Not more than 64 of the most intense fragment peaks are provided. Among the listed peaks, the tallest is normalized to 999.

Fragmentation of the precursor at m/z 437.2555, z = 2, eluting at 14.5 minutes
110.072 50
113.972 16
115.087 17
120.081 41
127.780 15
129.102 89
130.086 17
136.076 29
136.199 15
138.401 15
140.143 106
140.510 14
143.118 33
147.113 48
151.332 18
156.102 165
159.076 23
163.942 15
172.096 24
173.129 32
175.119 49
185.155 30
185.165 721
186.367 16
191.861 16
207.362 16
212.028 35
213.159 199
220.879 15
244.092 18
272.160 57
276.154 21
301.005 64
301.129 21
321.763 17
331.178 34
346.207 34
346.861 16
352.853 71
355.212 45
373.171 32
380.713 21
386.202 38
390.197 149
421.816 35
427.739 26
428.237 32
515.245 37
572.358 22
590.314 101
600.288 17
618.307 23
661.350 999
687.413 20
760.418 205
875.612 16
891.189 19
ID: LVAK[+72.0211]NEK
Probability: 75%
Explained peaks: [(129.102, "y1-H2O"), (130.086, "y1-NH3"), (147.113, "y1"), (185.165, "a2"), (213.159, "b2"), (244.092, "internal NE"), (272.160, "internal AK[+72.0211]"), (276.154, "y2"), (331.178, "y5++"), (373.171, "y3-NH3"), (380.713, "y6++"), (386.202, "internal AK[+72.0211]N"), (390.197, "y3"), (515.245, "internal AK[+72.0211]NE"), (590.314, "y4"), (661.350, "y5"), (760.418, "y6")]

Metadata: Origin (species): Frankliniella sp. BIOUG14947-G11. Survey of lysine lactylation across the proteome of the western flower thrips, a vector of plant viruses. Whole thrips proteins were digested and lactylated peptides were enriched with an anti-lactyllysine antibody; there are no experimental groups. enzyme=trypsin. Acquisition details: instrument Q Exactive HF, fragmentation HCD.